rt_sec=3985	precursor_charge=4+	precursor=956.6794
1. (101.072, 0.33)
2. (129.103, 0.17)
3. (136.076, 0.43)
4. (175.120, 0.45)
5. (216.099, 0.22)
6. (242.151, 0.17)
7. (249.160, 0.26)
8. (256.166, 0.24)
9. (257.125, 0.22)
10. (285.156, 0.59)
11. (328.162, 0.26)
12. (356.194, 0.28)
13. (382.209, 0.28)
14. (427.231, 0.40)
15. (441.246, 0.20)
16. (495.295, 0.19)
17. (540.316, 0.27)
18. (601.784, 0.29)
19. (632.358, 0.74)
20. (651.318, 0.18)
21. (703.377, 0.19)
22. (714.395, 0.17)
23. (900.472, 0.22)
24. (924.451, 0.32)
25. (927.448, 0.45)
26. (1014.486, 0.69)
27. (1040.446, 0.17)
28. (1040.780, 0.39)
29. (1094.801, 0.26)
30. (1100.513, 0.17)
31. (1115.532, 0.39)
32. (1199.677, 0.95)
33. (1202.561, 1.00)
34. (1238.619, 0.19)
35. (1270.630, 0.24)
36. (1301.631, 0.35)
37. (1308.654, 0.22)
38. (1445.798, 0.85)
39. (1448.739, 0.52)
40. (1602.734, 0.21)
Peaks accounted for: 1202.561 is y11, 1014.486 is y9, 285.156 is a3, 927.448 is y8, 175.120 is y1, 136.076 is imm. Y, 1115.532 is y10, 1301.631 is y12, 101.072 is imm. Q, 601.784 is y11^2+, 256.166 is int AAL, 651.318 is y12^2+, 1100.513 is y21^2+
Proposed peptide: (+42.01)-QAALYGC(+57.02)GC(+57.02)WAENTGAHNPYSTAVSTSGC(+57.02)GEHLVR
How sure: 0.60
Alternative assignments: something else (confidence 0.40)
Measured neutral mass: 3822.688 Da

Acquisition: Source organism: Homo sapiens. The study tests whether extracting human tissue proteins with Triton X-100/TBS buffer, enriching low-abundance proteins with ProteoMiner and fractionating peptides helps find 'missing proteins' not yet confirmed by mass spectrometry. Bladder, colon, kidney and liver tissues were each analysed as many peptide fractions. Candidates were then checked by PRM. Recorded for this sample: material: bladder tissue; method: LC-MS/MS, Q Exactive HF. Ion dissociation was performed by HCD.